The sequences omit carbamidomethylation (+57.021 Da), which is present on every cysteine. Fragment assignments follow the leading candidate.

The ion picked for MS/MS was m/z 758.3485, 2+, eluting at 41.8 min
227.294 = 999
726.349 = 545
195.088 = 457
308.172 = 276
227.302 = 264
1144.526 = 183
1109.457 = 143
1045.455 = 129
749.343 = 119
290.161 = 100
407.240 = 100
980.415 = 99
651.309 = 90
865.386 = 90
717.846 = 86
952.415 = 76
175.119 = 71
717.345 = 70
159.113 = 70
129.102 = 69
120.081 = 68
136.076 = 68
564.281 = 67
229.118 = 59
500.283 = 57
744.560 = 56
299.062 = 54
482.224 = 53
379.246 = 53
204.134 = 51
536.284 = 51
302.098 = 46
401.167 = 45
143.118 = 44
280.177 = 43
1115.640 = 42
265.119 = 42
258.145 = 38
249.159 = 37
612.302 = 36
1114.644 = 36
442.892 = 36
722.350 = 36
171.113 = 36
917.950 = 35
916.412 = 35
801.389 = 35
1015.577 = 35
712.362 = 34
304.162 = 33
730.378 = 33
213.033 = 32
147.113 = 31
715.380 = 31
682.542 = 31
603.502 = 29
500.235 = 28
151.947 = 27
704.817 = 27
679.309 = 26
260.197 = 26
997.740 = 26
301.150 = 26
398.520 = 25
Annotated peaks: y1 +R (175.119); y2 +E (304.162); y4 +LM[Oxidation] (564.281); y5 +D (679.309); y6 +W (865.386); y7 +D (980.415); y8 +E (1109.457); b2 +HG (195.088); b3 +I (308.172); b4 +V (407.240); b5 +E (536.284); b6 +D (651.309); b8 +WD (952.415); y4-CH4SO (500.283); y6-CH4SO (801.389); y7-CH4SO (916.412); y8-CH4SO (1045.455); y9-CH4SO (1144.526); b3-H2O (290.161); a3 (280.177); a4 (379.246); parent-CH4SO^2 (726.349); parent-H2O^2 (749.343)
ID: HGIVEDWDLM[Oxidation]ER, probability 99%
Formula: C65H98N18O22S; Monoisotopic mass: 1514.6824 Da; Error: +0.0 ppm; Intensity explained: 50%; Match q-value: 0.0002; Measured neutral mass: 1514.682 Da; Residues whose order the peaks leave open: H1-G2, L9-M10

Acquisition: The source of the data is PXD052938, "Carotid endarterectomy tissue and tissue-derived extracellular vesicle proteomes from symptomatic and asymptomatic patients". The material is from Homo sapiens. Proteolysis: trypsin. Fragmentation by HCD; spectra measured on Orbitrap Exploris 480.